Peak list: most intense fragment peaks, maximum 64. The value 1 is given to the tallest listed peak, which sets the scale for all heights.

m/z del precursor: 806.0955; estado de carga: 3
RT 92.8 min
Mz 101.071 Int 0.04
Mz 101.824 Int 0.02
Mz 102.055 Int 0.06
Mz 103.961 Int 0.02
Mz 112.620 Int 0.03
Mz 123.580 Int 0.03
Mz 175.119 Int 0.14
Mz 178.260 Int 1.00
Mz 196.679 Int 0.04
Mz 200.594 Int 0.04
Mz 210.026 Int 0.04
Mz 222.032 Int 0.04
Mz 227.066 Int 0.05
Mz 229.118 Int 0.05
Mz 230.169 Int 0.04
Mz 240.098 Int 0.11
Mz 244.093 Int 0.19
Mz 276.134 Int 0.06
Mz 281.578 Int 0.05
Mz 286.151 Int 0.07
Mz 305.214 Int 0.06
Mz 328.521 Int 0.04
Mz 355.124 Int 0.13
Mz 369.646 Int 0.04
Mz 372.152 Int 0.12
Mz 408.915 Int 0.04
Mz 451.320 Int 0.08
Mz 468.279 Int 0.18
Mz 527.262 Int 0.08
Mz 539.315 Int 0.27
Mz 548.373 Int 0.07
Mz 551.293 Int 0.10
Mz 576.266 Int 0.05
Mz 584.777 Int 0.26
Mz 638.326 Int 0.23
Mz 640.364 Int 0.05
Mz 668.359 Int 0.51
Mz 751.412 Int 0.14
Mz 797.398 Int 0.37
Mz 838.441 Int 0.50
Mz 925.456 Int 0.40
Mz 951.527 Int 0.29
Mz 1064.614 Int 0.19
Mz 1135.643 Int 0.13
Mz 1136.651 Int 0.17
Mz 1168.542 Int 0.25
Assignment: (+304.21)-YAEEQQDLALLSISTFQR
P(correct): 0.99
PTMs: a TMTpro tag on the N-terminus | Chemical formula: C101[13C]7H171N25[15N]2O35 | Calculated monoisotopic mass: 2415.2606 Da | Backbone bonds with an ion: 14 of 17 | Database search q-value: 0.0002 | Order taken from the database: Q6-D7, T15-Q17
Assigned peaks: {"Imm-Q": 101.071, "Imm-E": 102.055, "y1": 175.119, "int. DL": 229.118, "int. QD": 244.093, "int. FQ": 276.134, "y2-NH3": 286.151, "cleaved tag": 305.214, "int. QQD": 372.152, "b1": 468.279, "b2": 539.315, "y4": 551.293, "y5": 638.326, "a3": 640.364, "b3": 668.359, "y6": 751.412, "b4": 797.398, "y7": 838.441, "b5": 925.456, "y8": 951.527, "y9": 1064.614, "y10": 1135.643, "y10 13C": 1136.651, "b7": 1168.542}

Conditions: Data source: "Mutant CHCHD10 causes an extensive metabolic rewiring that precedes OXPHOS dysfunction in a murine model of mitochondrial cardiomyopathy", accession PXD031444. The analysed material came from Mus musculus. The sample: material: heart. Proteolysis: trypsin. Which instrument and fragmentation? Orbitrap Fusion Lumos and HCD.